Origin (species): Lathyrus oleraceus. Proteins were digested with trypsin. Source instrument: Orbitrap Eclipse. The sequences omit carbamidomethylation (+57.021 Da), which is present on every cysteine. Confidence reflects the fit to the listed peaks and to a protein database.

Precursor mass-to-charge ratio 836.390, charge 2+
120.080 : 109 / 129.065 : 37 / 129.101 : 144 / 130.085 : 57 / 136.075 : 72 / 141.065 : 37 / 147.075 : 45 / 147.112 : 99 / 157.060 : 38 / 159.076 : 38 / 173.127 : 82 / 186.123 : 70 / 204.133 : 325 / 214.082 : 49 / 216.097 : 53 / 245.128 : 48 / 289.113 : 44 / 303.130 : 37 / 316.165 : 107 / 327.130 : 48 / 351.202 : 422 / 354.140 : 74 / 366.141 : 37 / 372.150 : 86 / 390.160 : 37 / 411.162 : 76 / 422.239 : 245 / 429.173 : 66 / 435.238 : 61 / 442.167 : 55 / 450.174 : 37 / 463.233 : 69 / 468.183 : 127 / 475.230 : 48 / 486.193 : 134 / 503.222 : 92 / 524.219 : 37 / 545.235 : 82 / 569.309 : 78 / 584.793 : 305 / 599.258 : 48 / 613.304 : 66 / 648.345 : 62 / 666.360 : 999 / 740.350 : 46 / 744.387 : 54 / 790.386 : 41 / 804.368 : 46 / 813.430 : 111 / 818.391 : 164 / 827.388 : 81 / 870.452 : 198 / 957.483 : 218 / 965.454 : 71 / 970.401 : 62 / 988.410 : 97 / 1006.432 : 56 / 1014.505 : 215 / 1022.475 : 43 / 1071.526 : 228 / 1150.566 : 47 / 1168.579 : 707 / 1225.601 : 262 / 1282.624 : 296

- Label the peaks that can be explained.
  m/z 120.08: imm. F
m/z 129.10: y1-H2O
m/z 130.09: y1-NH3
m/z 141.07: internal-GT-H2O
m/z 147.08: a2
m/z 147.11: y1
m/z 157.06: b2-H2O
m/z 159.08: internal-GT
m/z 186.12: y2-H2O
m/z 204.13: y2
m/z 214.08: b3-H2O
m/z 216.10: internal-GGT
m/z 245.13: internal-FP
m/z 289.11: b4
m/z 303.13: internal-SGGT
m/z 316.17: internal-PFA
m/z 351.20: y3
m/z 372.15: b5-H2O
m/z 390.16: b5
m/z 422.24: y4
m/z 429.17: b6-H2O
m/z 463.23: internal-FPFA
m/z 486.19: b7-H2O
m/z 503.22: internal-PGGSGF
m/z 569.31: y5
m/z 584.79: y12++
m/z 613.30: y13++
m/z 666.36: y6
m/z 740.35: y17-H2O++
m/z 813.43: y7
m/z 827.39: prec-H2O++
m/z 870.45: y8
m/z 957.48: y9
m/z 988.41: b13-H2O
m/z 1006.43: b13
m/z 1014.51: y10
m/z 1071.53: y11
m/z 1150.57: y12-H2O
m/z 1168.58: y12
m/z 1225.60: y13
m/z 1282.62: y14

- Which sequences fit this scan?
  SSGGTGGPGGSGFPFAFGK (99%)

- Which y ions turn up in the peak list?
  y1, y2, y3, y4, y5, y6, y7, y8, y9, y10, y11, y12, y13 and y14.

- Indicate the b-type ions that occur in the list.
  b4, b5 and b13.

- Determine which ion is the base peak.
  That peak, m/z 666.360, is y6: the last 6 residues (PFAFGK), charge 1+.